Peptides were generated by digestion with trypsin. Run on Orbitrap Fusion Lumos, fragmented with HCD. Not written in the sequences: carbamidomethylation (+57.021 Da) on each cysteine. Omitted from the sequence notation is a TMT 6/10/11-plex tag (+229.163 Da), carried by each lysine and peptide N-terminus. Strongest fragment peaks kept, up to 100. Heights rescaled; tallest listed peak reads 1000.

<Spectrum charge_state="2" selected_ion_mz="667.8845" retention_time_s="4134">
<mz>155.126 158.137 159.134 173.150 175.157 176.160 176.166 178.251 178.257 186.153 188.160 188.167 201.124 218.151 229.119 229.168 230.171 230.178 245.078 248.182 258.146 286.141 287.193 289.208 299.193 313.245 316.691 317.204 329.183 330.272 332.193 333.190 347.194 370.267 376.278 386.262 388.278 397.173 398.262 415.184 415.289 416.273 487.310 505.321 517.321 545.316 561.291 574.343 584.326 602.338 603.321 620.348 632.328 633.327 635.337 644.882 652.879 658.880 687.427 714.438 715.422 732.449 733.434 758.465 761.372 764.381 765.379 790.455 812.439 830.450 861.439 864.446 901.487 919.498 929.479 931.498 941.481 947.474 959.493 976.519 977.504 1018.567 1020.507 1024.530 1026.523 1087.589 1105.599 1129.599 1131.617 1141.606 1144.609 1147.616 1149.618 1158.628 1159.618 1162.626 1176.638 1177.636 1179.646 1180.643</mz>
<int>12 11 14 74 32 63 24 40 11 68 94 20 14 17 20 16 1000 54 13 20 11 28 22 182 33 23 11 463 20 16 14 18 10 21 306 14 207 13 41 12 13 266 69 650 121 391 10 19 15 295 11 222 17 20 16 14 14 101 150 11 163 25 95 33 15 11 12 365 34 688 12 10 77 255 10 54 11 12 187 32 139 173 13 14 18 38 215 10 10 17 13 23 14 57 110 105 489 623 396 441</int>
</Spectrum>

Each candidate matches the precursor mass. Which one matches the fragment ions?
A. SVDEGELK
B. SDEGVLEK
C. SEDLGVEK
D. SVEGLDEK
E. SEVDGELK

(D)
b and y ions matched in the spectrum: 6 for A, 6 for B, 6 for C, 14 for D and 6 for E.

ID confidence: near certain, 99%
Peak labels: whole tag = 230.171 | b6 = 830.450 | y2 = 505.321 | b1 = 317.204 | b3 = 545.316 | y5 = 790.455 | y1 = 376.278 | b4 = 602.338 | b2 = 416.273 | y6 = 919.498 | y3 = 620.348 | a2 = 388.278 | b7 = 959.493 | a1 = 289.208 | y7 = 1018.567 | b5 = 715.422 | a5 = 687.427 | a3 = 517.321 | prec-H2O 2+ = 658.880 | y4 = 733.434 | y6-H2O = 901.487 | y2-H2O = 487.310 | a7 = 931.498 | b2-H2O = 398.262 | b6-H2O = 812.439 | int. VEG = 286.141 | int. VE = 229.119 | a4 = 574.343 | b4-H2O = 584.326 | int. VE-CO = 201.124 | int. DE = 245.078 | int. EGLD = 415.184 | b7-H2O = 941.481 | y3-NH3 = 603.321